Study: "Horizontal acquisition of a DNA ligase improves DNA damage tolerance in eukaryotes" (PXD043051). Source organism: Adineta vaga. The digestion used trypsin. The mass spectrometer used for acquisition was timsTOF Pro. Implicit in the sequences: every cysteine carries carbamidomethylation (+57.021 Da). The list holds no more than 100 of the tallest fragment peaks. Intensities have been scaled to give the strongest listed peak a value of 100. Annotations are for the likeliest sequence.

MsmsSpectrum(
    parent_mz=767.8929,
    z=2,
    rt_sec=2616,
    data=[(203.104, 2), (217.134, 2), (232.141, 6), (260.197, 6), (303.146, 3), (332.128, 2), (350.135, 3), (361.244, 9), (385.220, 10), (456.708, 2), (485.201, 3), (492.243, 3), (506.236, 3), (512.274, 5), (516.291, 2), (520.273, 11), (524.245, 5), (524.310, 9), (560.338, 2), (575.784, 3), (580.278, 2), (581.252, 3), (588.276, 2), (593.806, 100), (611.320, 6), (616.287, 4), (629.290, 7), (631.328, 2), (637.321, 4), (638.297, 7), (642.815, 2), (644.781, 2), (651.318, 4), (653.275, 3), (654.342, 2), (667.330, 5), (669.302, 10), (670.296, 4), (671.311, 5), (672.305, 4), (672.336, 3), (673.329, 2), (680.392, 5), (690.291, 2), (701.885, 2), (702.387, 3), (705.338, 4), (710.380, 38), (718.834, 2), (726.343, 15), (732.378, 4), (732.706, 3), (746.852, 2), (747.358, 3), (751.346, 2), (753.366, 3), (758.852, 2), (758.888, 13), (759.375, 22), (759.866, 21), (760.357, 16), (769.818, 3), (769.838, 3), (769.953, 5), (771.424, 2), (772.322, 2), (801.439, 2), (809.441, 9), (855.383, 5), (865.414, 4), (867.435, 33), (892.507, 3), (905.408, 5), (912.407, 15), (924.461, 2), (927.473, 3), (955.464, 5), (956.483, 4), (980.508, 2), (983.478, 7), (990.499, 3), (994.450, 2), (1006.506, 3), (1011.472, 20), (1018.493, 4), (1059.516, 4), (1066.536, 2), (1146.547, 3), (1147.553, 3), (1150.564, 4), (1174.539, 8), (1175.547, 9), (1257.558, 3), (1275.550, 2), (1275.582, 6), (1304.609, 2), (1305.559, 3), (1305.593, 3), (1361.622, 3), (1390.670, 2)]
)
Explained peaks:
- 260.197: y2+
- 361.244: y3+
- 524.310: y4+
- 680.392: y6+
- 809.441: y7+
- 924.461: y8+
- 1150.564: y10+
- 575.784: y10++
- 710.380: y12++
- 385.220: b3+
- 611.320: b5+
- 726.343: b6+
- 855.383: b7+
- 912.407: b8+
- 456.708: b8++
- 1011.472: b9+
- 506.236: b9++
- 1174.539: b10+
- 1275.582: b11+
- 638.297: b11++
- 994.450: b9-NH3+
- 1257.558: b11-H2O+
- 629.290: b11-H2O++
- 983.478: a9+
- 1146.547: a10+
- 758.888: prec-H2O++
- 759.375: prec-NH3++
- 1147.553: a10+ iso1
- 1175.547: b10+ iso1
Putative peptide: DLRPEDEGVYTLK (high)
Modified residues: none; Molecular formula: C67H107N17O24; Monoisotopic mass: 1533.7675 Da; Observed mass: 1533.771 Da; Residues whose order the peaks leave open: L2-R3, P4-E5, L12-K13